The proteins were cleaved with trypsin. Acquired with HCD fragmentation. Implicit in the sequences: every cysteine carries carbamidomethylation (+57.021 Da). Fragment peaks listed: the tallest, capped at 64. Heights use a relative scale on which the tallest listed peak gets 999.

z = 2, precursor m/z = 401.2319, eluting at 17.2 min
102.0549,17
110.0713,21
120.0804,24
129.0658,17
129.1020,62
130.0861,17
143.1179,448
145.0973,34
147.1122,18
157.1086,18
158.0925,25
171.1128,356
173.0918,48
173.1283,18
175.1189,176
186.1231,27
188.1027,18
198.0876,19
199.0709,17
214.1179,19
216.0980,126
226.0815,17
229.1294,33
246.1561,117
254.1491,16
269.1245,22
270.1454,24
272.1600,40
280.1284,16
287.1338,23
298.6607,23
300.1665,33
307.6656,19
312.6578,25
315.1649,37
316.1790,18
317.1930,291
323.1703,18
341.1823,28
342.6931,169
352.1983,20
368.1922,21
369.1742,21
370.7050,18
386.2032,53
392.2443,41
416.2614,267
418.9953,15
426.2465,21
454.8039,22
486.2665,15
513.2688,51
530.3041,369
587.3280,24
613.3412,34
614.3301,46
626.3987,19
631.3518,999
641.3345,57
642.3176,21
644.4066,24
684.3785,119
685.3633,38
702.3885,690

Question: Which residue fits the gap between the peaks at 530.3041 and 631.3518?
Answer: The gap amounts to 101.0477; the matching residue is threonine (T) at residue mass 101.0477.

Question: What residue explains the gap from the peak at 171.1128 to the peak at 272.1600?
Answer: The distance between the peaks is 101.0472, which fits the residue mass of threonine (T), 101.0477.

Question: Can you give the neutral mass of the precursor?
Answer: 800.449 Da. Working: subtract the proton mass 1.00728 from the m/z, then multiply by 2.

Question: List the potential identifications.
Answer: VATNVAAR
Confidence in the match: 0.99

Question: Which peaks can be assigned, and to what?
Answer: 175.1189 = y1; 246.1561 = y2; 317.1930 = y3; 416.2614 = y4; 530.3041 = y5; 631.3518 = y6; 316.1790 = y6 2+; 702.3885 = y7; 171.1128 = b2; 272.1600 = b3; 386.2032 = b4; 157.1086 = y1-H2O; 158.0925 = y1-NH3; 229.1294 = y2-NH3; 300.1665 = y3-NH3; 613.3412 = y6-H2O; 614.3301 = y6-NH3; 307.6656 = y6-NH3 2+; 684.3785 = y7-H2O; 685.3633 = y7-NH3; 342.6931 = y7-H2O 2+; 254.1491 = b3-H2O; 368.1922 = b4-H2O; 369.1742 = b4-NH3; 143.1179 = a2; 145.0973 = int AT-CO; 173.0918 = int AT; 186.1231 = int NV-CO; 188.1027 = int TN-CO; 198.0876 = int TN-H2O; 214.1179 = int NV; 216.0980 = int TN; 269.1245 = int ATN-H2O; 287.1338 = int ATN; 315.1649 = int TNV

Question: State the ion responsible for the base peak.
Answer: The peak at m/z 631.3518 is assigned to y6, which represents the last 6 residues (TNVAAR), charge 1+.

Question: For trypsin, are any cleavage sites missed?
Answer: The peptide contains none.

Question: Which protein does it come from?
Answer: ATP-dependent RNA helicase DDX50 (DDX50, Q9BQ39), residues 443 to 450 (shared; other genes: 1).

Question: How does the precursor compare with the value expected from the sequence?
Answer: Against the calculated m/z of 401.2325, the error is -1.5 ppm.